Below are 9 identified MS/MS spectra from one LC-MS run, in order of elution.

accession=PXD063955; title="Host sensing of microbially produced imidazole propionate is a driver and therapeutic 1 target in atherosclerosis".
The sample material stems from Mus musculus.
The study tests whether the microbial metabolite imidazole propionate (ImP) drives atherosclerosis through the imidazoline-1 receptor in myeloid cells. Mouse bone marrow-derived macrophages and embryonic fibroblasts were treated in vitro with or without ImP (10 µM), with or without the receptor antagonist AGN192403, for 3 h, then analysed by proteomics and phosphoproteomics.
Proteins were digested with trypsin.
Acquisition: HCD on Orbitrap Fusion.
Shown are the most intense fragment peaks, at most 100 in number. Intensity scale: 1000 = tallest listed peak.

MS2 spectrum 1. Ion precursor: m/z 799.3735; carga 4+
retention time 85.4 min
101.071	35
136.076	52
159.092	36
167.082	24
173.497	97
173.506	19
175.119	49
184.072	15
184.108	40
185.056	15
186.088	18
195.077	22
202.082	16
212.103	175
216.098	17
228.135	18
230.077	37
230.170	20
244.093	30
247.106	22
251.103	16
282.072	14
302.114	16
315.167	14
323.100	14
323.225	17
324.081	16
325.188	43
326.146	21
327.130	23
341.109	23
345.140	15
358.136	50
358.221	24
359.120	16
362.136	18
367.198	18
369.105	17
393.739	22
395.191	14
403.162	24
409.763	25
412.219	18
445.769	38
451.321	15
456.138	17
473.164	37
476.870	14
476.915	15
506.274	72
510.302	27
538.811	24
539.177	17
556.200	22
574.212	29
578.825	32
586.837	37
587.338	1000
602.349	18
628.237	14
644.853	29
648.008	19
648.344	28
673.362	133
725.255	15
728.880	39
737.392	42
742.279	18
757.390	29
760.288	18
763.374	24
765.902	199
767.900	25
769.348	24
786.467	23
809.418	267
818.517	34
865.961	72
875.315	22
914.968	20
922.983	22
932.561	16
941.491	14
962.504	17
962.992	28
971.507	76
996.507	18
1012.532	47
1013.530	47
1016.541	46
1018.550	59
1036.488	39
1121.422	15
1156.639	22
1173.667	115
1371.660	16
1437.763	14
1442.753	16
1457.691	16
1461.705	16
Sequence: NDQDTWDYTNPNLSGQGDPGSNPNK[TMTpro]R (99%)
Explained intensity: 74%; Taxon: Mus musculus
Fragment assignments:
101.071,Imm-Q
136.076,Imm-Y
159.092,Imm-W
175.119,y1
184.108,internal NP-CO
186.088,internal GQ
202.082,a2
212.103,internal NP
216.098,internal TN
228.135,internal NL
230.077,b2
244.093,internal DQ
302.114,internal WD
315.167,internal NLS
325.188,internal PNL
326.146,internal NPN
327.130,internal GDPG
341.109,b3-NH3
345.140,internal QDT
358.136,b3
359.120,internal DQD
403.162,internal DTW
409.763,y4^2+
412.219,internal PNLS
456.138,b4-NH3
473.164,b4
510.302,y6^2+
538.811,y7^2+
556.200,b5-H2O
574.212,b5
578.825,y8-NH3^2+
587.338,y8^2+
644.853,y9^2+
648.008,y16^3+
648.344,y16^3+ 13C
673.362,y10^2+
728.880,y11-NH3^2+
737.392,y11^2+
742.279,b6-H2O
757.390,y12-NH3^2+
760.288,b6
765.902,y12^2+
809.418,y13^2+
818.517,y4
865.961,y14^2+
875.315,b7
922.983,y15^2+
932.561,y5
962.504,y16-H2O^2+
962.992,y16-NH3^2+
971.507,y16^2+
1121.422,b9-H2O
1156.639,y8-NH3
1173.667,y8

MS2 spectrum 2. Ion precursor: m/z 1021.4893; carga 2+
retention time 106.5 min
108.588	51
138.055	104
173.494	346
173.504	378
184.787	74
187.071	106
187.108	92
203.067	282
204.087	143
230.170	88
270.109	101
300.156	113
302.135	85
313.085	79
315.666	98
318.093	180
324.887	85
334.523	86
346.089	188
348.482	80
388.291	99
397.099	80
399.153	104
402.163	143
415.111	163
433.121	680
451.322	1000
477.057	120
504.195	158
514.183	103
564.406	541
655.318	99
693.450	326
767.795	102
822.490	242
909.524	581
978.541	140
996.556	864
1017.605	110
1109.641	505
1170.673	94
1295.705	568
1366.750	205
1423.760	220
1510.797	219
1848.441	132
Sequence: SDDDVSGAGELSSEELK[TMTpro] (99%)
Explained intensity: 71%; Taxon: Mus musculus
Fragment assignments:
187.071,internal GE
187.108,internal VS
203.067,b2
300.156,internal GEL
302.135,internal DVS
318.093,b3
346.089,internal DDD
415.111,b4-H2O
433.121,b4
451.322,y1
514.183,b5-H2O
564.406,y2
693.450,y3
822.490,y4
909.524,y5
978.541,y6-H2O
996.556,y6
1109.641,y7
1295.705,y9
1366.750,y10
1423.760,y11
1510.797,y12

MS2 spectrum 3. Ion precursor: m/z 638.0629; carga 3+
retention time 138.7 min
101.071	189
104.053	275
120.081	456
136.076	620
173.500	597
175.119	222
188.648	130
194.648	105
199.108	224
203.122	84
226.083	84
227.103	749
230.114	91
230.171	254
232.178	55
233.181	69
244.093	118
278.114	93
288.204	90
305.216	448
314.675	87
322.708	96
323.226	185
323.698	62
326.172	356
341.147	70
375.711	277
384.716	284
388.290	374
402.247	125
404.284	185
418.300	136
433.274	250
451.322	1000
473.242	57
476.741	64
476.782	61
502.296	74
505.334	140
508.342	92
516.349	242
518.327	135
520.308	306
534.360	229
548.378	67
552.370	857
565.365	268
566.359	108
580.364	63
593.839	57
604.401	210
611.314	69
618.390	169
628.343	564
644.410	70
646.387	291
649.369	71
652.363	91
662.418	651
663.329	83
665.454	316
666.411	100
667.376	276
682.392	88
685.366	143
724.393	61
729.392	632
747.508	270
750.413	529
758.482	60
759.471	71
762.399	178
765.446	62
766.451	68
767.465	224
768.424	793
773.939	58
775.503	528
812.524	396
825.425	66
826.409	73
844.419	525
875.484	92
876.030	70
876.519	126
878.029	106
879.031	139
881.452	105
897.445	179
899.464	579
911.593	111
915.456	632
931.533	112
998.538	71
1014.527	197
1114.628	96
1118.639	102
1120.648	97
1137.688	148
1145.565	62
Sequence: K[TMTpro]TQIPEVFLTK[TMTpro] (98%)
Explained intensity: 29%; Taxon: Bos taurus
Fragment assignments:
101.071,Imm-Q
120.081,Imm-F
305.216,whole tag
322.708,b3-H2O^2+
326.172,internal PEV
451.322,y1
473.242,internal PEVF
516.349,b2-H2O
534.360,b2
552.370,y2
644.410,b3-H2O
662.418,b3
665.454,y3
747.508,a4
758.482,b4-NH3
775.503,b4
812.524,y4
911.593,y5
1137.688,y7

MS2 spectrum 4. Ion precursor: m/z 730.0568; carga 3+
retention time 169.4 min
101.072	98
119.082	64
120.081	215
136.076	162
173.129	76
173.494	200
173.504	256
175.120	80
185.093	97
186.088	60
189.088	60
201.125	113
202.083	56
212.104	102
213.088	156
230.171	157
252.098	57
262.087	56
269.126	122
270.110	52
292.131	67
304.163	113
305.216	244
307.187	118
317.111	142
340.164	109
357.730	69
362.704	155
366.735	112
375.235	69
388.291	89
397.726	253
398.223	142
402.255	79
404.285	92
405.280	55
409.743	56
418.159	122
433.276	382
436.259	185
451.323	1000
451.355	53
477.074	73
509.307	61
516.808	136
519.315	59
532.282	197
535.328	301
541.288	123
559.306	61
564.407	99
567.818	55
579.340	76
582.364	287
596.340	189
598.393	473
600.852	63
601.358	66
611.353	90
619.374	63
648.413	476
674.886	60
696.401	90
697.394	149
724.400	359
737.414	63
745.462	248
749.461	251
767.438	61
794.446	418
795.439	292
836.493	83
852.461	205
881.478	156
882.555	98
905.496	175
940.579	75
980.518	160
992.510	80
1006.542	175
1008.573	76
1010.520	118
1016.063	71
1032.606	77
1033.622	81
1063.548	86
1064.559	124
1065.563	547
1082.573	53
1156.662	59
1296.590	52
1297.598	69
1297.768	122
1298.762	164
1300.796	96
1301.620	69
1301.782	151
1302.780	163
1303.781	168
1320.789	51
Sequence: [TMTpro]-QYQAGQTVTC[Carbamidomethyl]FFK[TMTpro] as its M+2 isotope (99%)
Explained intensity: 37%; Taxon: Mus musculus
Fragment assignments:
101.072,Imm-Q
120.081,Imm-F
136.076,Imm-Y
305.216,whole tag
405.280,a1
433.276,b1
451.323,y1
596.340,b2
598.393,y2
696.401,a3
724.400,b3
745.462,y3
767.438,a4
795.439,b4
852.461,b5
905.496,y4
980.518,b6
1006.542,y5
1063.548,b7-H2O
1064.559,b7-H2O 13C
1065.563,b7-H2O 13C2

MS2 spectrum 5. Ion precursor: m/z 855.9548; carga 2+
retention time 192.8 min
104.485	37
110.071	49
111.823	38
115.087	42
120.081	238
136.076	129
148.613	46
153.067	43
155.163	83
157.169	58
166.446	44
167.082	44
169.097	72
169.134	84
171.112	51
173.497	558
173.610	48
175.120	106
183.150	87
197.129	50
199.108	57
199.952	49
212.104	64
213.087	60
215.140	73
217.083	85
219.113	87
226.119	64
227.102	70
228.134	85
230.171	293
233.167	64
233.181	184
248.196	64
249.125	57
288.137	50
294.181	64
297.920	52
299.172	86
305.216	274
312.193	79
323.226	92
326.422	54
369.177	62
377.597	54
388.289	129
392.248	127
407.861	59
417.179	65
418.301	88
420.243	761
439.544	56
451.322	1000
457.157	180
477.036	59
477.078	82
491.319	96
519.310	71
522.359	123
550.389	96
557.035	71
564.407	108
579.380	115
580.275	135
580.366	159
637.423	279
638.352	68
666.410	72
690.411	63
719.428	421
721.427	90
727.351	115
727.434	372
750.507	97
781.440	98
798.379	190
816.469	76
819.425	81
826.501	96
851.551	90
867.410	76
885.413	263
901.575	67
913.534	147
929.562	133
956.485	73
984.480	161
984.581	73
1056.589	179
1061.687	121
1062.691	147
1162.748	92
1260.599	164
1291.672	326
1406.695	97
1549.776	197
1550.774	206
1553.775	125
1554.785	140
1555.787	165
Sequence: [TMTpro]-N[Deamidated]C[Carbamidomethyl]FASVFEK[TMTpro] (99%)
Explained intensity: 36%; Taxon: Mus musculus
Fragment assignments:
120.081,Imm-F
305.216,whole tag
392.248,a1
420.243,b1
451.322,y1
580.275,b2
580.366,y2
727.434,y3
798.379,b4
826.501,y4
867.410,b5-H2O
885.413,b5
913.534,y5
956.485,a6
984.480,b6
984.581,y6
1260.599,b8
1291.672,y8

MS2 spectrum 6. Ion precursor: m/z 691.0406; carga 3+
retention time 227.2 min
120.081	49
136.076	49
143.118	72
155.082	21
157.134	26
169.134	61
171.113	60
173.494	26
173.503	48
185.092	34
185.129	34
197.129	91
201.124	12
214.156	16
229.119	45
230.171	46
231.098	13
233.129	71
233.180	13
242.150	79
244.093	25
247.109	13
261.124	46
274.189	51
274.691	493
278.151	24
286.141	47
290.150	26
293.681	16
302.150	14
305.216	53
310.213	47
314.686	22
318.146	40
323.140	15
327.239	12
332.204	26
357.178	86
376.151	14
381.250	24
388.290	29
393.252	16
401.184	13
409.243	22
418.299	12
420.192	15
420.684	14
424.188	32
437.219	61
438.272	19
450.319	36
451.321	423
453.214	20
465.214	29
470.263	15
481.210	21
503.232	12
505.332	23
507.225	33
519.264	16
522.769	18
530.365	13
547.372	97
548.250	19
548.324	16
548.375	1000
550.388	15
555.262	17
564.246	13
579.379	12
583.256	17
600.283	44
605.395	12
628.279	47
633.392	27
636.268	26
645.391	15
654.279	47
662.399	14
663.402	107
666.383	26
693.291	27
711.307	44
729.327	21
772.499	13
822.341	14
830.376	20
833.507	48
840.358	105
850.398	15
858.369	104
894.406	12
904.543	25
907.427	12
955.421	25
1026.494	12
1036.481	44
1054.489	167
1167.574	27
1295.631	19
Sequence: FGPYYTEPVIAGLDPK[TMTpro] (99%)
Explained intensity: 78%; Taxon: Mus musculus
Fragment assignments:
120.081,Imm-F
136.076,Imm-Y
143.118,internal GL-CO
155.082,internal GP
157.134,internal IA-CO
169.134,internal PV-CO
171.113,internal GL
185.129,internal IA
197.129,internal PV
201.124,internal LD-CO
229.119,internal LD
231.098,internal TE
233.129,internal PY-CO
242.150,internal IAG
261.124,internal PY
274.691,y2^2+
286.141,internal GLD
302.150,b3
305.216,whole tag
310.213,internal PVI
318.146,internal GPY
332.204,y3^2+
357.178,internal AGLD
381.250,internal PVIA
424.188,internal PYY
437.219,a4
438.272,internal PVIAG
451.321,y1
465.214,b4
481.210,internal GPYY
530.365,y2-H2O
548.375,y2
600.283,a5
628.279,b5
645.391,y3-H2O
654.279,internal PYYTE
663.402,y3
729.327,b6
830.376,a7
833.507,y5
840.358,b7-H2O
858.369,b7
904.543,y6
955.421,b8
1026.494,a9
1036.481,b9-H2O
1054.489,b9
1167.574,b10
1295.631,b12

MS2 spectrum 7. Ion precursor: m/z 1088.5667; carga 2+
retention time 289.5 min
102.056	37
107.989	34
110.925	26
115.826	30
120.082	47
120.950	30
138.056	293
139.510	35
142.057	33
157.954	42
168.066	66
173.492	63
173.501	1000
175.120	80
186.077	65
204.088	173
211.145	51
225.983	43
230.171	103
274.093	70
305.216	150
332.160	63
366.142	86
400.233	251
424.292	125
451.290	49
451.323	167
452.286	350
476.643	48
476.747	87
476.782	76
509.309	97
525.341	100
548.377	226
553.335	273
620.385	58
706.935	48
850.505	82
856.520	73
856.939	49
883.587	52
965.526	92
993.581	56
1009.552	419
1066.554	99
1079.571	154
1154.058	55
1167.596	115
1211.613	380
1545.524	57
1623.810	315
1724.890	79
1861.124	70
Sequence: [TMTpro]-FTPSLDSDFTFTLPAGR (90%)
Explained intensity: 44%; Taxon: Mus musculus
Fragment assignments:
120.082,Imm-F
175.120,y1
211.145,internal LP
305.216,whole tag
400.233,y4
424.292,a1
452.286,b1
525.341,a2
553.335,b2
850.505,b5
965.526,b6
1009.552,y9
1079.571,precursor-H2O^2+
1167.596,b8
1211.613,y11
1623.810,y15

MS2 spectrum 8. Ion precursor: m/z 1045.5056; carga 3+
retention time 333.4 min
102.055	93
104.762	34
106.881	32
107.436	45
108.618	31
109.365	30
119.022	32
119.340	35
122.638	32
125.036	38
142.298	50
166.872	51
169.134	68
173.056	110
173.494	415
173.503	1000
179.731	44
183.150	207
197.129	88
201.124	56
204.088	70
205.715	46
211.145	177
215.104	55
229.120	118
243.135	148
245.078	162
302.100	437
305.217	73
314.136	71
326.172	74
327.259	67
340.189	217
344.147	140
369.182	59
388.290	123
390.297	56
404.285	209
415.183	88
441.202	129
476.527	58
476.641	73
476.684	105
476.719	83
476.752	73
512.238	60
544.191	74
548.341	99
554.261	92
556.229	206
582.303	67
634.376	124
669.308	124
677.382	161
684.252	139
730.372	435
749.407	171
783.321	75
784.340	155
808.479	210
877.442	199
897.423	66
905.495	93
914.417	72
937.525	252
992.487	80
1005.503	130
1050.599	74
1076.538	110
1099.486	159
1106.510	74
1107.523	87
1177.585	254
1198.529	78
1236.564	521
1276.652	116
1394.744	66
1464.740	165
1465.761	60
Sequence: DGELPVEDDIDLSDVELDDLEK[TMTpro]DEL (90%)
Explained intensity: 16%; Taxon: Mus musculus
Fragment assignments:
102.055,Imm-E
173.056,b2
243.135,y2-H2O
302.100,b3
305.217,whole tag
415.183,b4
512.238,b5
808.479,y4
937.525,y5
1050.599,y6
1198.529,b11

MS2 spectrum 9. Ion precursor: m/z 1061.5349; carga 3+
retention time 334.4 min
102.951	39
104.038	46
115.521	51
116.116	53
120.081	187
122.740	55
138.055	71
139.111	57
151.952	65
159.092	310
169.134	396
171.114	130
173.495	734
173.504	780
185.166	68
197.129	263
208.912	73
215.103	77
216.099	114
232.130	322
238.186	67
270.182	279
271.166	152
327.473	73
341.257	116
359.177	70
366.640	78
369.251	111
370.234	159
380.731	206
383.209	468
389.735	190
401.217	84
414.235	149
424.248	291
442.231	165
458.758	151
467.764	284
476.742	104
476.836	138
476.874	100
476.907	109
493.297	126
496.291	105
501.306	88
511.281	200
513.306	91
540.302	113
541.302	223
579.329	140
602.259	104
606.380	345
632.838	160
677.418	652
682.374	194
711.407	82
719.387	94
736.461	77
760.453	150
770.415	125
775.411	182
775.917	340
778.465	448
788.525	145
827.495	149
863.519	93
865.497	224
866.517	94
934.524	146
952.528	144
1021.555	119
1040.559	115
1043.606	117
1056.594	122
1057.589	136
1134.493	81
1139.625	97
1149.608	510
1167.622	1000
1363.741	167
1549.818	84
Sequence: [TMTpro]-STLATSSSQPVWLTAMDC[Carbamidomethyl]PTSGVVGLVN (90%)
Explained intensity: 43%; Taxon: Mus musculus
Fragment assignments:
159.092,Imm-W
215.103,y2-NH3
232.130,y2
270.182,internal VGL
369.251,internal VVGL
383.209,internal PVW
401.217,internal WLT
442.231,internal PTSGV
493.297,b2
496.291,internal PVWL
501.306,y5
541.302,internal PTSGVV
606.380,b3
677.418,b4
760.453,b5-H2O
778.465,b5
865.497,b6
934.524,b7-H2O
952.528,b7
1021.555,b8-H2O
1139.625,a9
1149.608,b9-H2O
1167.622,b9
1363.741,b11
1549.818,b12